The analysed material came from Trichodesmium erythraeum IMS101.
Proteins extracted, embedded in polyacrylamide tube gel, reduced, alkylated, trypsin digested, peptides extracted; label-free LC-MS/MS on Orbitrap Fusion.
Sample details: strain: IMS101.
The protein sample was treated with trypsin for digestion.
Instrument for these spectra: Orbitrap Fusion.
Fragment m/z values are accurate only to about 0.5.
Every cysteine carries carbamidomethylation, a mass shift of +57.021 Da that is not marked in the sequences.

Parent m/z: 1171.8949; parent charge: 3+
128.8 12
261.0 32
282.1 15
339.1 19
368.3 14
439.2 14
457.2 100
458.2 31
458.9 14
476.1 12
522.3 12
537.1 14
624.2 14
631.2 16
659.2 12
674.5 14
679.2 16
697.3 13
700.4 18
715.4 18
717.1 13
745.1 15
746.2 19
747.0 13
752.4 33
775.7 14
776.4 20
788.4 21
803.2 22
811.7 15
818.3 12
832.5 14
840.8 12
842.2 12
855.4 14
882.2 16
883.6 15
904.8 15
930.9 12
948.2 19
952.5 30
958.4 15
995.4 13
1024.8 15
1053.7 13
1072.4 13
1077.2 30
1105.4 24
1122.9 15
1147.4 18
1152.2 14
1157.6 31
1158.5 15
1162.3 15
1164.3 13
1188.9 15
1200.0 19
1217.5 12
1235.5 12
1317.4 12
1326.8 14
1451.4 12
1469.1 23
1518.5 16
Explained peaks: 261.0 y2; 339.1 b3-H2O; 439.2 y4-H2O; 457.2 y4; 458.2 y4 M+1; 659.2 b6; 697.3 y7-NH3; 788.4 b7; 904.8 b16²⁺; 1105.4 b10; 1157.6 y11; 1158.5 y11 M+1; 1451.4 b26²⁺
Peptide: KLDSTNEDDSPM[+15.9949]VTEEDIAHIVASWTGVPVNK (prob. 90%)
Mods: oxidation on M12
Elemental formula: C150H237N39O56S
Monoisotopic mass: 3512.6617 Da
Error: +0.3 ppm
Backbone bonds with an ion: 8 of 31
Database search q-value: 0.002
Protein match: ATPase AAA-2 (Tery_2437, Q112C2)